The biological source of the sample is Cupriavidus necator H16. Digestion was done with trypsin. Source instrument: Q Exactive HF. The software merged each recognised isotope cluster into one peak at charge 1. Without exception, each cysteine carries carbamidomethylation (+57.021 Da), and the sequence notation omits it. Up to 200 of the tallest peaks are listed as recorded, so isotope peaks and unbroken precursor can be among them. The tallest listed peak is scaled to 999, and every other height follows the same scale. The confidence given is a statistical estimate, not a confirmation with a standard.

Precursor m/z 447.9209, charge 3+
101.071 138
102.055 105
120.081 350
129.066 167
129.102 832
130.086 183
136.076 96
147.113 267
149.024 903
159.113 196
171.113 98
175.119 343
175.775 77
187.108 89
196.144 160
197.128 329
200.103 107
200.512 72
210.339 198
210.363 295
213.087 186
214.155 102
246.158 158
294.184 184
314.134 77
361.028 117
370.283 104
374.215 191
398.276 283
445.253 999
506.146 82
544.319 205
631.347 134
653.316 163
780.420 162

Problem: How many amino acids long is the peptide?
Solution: Peptide length = 13 residues.

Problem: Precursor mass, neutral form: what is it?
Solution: Using (m/z − 1.00728) × 3, the mass is 1340.741 Da.

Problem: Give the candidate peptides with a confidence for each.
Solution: KIGVPDTSVAQAR
Confidence: 99%

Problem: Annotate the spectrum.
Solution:
101.071 → imm Q
175.119 → y(1)+
246.158 → y(2)+
314.134 → PDT internal
370.283 → a(4)+
374.215 → y(3)+
398.276 → b(4)+
445.253 → y(4)+
544.319 → y(5)+
631.347 → y(6)+
780.420 → b(8)-H2O+

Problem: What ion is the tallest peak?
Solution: m/z 445.253, ion y(4)+, the last 4 residues (AQAR), charge 1+.

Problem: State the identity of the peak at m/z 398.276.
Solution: m/z: 398.276 | Ion: b(4)+ | Description: the first 4 residues (KIGV), charge 1+

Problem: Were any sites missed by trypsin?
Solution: The missed-cleavage count is 1, with no cut after K1.